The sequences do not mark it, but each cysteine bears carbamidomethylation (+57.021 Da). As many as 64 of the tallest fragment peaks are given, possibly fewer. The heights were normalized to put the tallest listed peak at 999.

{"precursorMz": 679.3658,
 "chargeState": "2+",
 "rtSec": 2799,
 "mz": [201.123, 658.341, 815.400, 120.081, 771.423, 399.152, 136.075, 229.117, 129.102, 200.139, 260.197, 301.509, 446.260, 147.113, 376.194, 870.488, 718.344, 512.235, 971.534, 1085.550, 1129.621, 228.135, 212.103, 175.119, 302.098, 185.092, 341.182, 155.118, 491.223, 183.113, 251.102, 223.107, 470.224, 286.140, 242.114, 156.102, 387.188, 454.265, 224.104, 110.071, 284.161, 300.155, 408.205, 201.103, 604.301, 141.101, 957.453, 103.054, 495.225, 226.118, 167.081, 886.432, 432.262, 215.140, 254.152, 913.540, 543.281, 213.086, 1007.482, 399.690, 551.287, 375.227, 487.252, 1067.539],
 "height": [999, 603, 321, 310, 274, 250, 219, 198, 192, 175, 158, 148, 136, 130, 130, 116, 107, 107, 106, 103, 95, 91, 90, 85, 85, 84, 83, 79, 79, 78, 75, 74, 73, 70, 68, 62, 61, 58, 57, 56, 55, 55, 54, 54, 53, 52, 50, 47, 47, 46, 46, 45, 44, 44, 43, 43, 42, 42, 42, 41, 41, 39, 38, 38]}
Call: DIGTTVLPDADLK
Reliability: 0.99
PTMs: none | Chemical formula: C59H100N14O22 | Theoretical neutral mass: 1356.7137 Da | Precursor mass error: +2.5 ppm | Backbone bonds with an ion: 10 of 12 | Taxon: Streptomyces peucetius | Order not fixed by the main ion series: D1-I2, P8-D9
Interpreted peaks:
ion	m/z
y_1	147.11
y_2	260.20
y_3	375.23
y_4	446.26
y_6	658.34
y_7	771.42
y_8	870.49
y_9	971.53
y_11	1129.62
b_2	229.12
b_3	286.14
b_4	387.19
y_1-H2O	129.10
y_5-H2O	543.28
b_5-H2O	470.22
a_2	201.12
int. PD-CO	185.09
int. PD	213.09
int. ADL	300.16
int. DAD	302.10
int. PDAD	399.15
int. PDADL	512.24

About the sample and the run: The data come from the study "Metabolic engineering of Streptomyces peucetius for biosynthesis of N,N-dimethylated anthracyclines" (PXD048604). In terms of species, the sample is from Streptomyces peucetius subsp. caesius. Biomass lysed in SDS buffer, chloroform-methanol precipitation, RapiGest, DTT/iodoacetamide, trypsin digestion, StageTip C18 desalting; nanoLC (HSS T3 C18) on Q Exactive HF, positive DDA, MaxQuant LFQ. Enzyme used for proteolysis: trypsin. Peptides were fragmented with HCD and the spectra were recorded on Q Exactive HF.